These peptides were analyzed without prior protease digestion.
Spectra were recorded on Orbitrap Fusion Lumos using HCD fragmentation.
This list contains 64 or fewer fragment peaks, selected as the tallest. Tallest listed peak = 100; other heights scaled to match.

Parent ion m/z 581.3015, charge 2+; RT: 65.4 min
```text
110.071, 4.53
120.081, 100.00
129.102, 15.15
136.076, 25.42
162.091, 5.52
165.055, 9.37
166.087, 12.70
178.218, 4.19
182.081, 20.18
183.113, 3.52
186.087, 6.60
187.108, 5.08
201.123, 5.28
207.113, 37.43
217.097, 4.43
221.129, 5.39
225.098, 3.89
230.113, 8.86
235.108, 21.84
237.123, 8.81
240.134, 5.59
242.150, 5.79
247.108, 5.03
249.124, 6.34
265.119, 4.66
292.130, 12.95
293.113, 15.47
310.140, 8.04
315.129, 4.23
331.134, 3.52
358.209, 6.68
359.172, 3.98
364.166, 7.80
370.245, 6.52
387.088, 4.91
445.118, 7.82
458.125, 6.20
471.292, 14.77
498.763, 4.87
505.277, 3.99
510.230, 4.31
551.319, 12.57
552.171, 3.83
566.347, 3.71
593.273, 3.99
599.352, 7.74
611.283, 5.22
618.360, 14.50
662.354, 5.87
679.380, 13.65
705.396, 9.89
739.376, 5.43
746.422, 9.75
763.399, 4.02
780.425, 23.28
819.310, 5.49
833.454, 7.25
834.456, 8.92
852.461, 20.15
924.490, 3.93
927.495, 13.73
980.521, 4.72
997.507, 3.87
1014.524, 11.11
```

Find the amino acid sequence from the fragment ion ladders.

The precursor's neutral mass is 1160.588 Da, given m/z 581.3015 and charge 2+.

In the y series, reading runs from the C-terminus and begins at water plus a proton (19.018):
y1 182.081: +163.063 = Y
y2 310.140: +128.059 = Q
y4 551.319: +241.179 = tentatively K + L/I, order unknown
y5 679.380: +128.061 = Q
y6 780.425: +101.045 = T
y7 927.495: +147.070 = F
y8 1014.524: +87.029 = S
Last y -> MH+ (whole peptide): 147.07 = F

b series, read from the N-terminus, beginning at a proton (1.007):
b2 235.108: +234.101 = tentatively A + Y, or F + S, or H + P, order unknown
b ion 611.283: +376.175 = unidentified residues
b ion 739.376: +128.093 = K
b ion 852.461: +113.085 = L/I
b ion 980.521: +128.060 = Q
Going from the last b ion to the whole peptide (MH+ minus water): 163.06 = Y

Answer: the peptide is FSFTQKIQY, with calculated mass 1160.587 Da. Telling L from I takes more than these masses.

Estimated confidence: near certain, 99%
Peak annotations: F immonium (120.081); Y immonium (136.076); y1 (182.081); a2 (207.113); b2-18 (217.097); internal FT-28 (221.129); internal TQ (230.113); b2 (235.108); internal IQ (242.150); internal FT (249.124); y2-18 (292.130); y2-17 (293.113); y2 (310.140); internal TQK (358.209); b3-18 (364.166); internal QKI (370.245); internal TQKI (471.292); y8-18^2+ (498.763); internal FTQK (505.277); y4 (551.319); b5-18 (593.273); b5 (611.283); y5-17 (662.354); y5 (679.380); b6 (739.376); y6-17 (763.399); y6 (780.425); b7-18 (834.456); b7 (852.461); y7 (927.495); b8 (980.521); y8-17 (997.507); y8 (1014.524)